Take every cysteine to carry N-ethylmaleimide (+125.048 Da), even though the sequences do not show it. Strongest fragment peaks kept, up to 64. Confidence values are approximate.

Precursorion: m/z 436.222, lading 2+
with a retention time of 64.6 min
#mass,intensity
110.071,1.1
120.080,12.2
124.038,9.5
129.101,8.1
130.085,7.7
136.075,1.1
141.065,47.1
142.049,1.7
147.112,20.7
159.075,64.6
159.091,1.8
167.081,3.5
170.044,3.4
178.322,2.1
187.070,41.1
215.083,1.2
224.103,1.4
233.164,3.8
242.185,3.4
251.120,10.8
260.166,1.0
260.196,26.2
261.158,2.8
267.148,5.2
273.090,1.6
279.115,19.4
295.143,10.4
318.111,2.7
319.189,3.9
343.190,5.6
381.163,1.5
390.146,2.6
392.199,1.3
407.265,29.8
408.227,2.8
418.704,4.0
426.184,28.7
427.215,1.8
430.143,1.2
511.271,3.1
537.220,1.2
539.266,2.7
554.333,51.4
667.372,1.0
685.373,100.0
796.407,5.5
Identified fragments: 120.080: Imm-F, 129.101: y1-H2O, 130.085: y1-NH3, 147.112: y1, 159.075: a2, 187.070: b2, 233.164: internal-FL-CO, 242.185: y2-H2O, 251.120: internal-MF-CO, 260.196: y2, 261.158: internal-FL, 267.148: internal-FF-CO, 279.115: internal-MF, 295.143: internal-FF, 318.111: b3, 343.190: y5++, 407.265: y3, 408.227: internal-FFL, 426.184: internal-MFF, 427.215: precursor-H2O++, 539.266: internal-MFFL, 554.333: y4, 685.373: y5, 796.407: y6-H2O
Match: GEMFFLK (confidence 99%)
Modifications: none
Formula: C42H62N8O10S
Calculated monoisotopic mass: 870.4310 Da
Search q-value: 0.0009
Source protein: Acyl-CoA N-acyltransferase (FGENESH: predicted gene_3.32, A0A0K3CAZ7)
Organism: Rhodotorula toruloides
Neutral mass: 870.429 Da

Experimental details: Species in the dataset: Yarrowia lipolytica and Rhodotorula toruloides. Sample details: strain: IFO0880; material: cells; method: label-free data-dependent acquisition, Orbitrap Fusion Lumos. Proteins were cut into peptides with trypsin. Fragmentation by HCD.